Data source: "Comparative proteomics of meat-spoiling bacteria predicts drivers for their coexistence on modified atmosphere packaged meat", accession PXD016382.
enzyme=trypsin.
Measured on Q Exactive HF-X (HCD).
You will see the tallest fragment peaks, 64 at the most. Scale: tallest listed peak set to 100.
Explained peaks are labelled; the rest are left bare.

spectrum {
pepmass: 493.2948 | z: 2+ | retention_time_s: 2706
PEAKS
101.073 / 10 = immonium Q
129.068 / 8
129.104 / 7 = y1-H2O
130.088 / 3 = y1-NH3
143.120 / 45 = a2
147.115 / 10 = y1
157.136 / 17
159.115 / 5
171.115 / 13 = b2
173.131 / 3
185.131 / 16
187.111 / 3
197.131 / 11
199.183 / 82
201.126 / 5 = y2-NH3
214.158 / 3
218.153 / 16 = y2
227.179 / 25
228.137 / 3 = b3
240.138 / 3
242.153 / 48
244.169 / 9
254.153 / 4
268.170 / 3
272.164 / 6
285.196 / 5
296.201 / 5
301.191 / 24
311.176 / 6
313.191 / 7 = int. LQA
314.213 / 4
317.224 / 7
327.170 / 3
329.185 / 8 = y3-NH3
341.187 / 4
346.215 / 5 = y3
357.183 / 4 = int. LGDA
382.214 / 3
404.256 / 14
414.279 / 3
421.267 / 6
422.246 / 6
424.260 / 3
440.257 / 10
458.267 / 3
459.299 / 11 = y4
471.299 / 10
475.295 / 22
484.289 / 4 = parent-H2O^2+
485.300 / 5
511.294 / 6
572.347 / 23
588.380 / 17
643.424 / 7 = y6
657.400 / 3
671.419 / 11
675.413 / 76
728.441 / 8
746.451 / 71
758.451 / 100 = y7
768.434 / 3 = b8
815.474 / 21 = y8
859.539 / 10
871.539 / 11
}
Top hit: GLGDAILQAK, probability 99%
Calculated mass: 984.5604 Da | Precursor mass error: +14.9 ppm | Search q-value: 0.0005 | Neutral mass: 984.575 Da
Probable co-eluting peptide: LLSVTGIGPK (2+, m/z 492.82): b2 227.18, y2 244.17, y3 301.19, b3 314.21, y4 414.28, y5 471.30, y6 572.35, y7 671.42, y9 871.54